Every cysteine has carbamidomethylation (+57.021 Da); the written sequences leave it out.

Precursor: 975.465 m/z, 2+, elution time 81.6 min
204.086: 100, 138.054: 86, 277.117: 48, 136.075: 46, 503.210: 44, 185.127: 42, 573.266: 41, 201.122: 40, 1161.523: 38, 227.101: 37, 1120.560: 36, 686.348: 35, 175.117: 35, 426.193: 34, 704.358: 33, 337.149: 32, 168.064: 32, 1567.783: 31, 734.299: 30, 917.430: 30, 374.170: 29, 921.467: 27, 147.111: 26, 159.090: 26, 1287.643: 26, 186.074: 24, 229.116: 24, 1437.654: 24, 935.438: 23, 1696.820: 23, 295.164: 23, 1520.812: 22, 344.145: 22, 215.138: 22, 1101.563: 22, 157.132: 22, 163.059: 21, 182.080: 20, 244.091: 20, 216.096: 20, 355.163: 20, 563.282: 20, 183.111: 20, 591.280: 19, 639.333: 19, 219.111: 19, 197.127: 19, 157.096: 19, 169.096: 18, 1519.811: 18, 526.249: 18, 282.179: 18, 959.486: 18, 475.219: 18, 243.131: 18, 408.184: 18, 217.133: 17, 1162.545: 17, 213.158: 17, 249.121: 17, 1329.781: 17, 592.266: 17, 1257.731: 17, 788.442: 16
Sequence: EVGSAFIGSSPEFEFALY
Match probability: 90%
Elemental formula: C92H128N18O29
Theoretical neutral mass: 1948.9095 Da
Share of listed intensity explained: 32%
Cleavages seen: 8 of 17
From protein: Uridylate-specific endoribonuclease (ENDOU, P21128)
Protein's organism: Homo sapiens
Observed mass: 1948.915 Da
Specificity: one end was not made by the enzyme
Order not shown by the fragments: E1-V2, G3-F6, G8-S10, P11-E12, F13-E14, F15-A16
Ion assignments: 136.075 = imm(Y) | 503.210 = int. PEFE | 573.266 = b6-H2O+ | 201.122 = a2+ | 1161.523 = b12+ | 686.348 = b7-H2O+ | 426.193 = b5-H2O+ | 704.358 = b7+ | 917.430 = b10-H2O+ | 374.170 = int. PEF | 229.116 = b2+ | 1437.654 = b14+ | 935.438 = b10+ | 295.164 = y2+ | 182.080 = y1+ | 216.096 = int. GSA | 355.163 = b4-H2O+ | 563.282 = a6+ | 591.280 = b6+

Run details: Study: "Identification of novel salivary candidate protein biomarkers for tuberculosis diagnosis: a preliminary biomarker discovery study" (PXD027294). The sample was prepared from Homo sapiens. Proteins were proteolysed with trypsin. MS2 spectra: HCD, acquired on Q Exactive.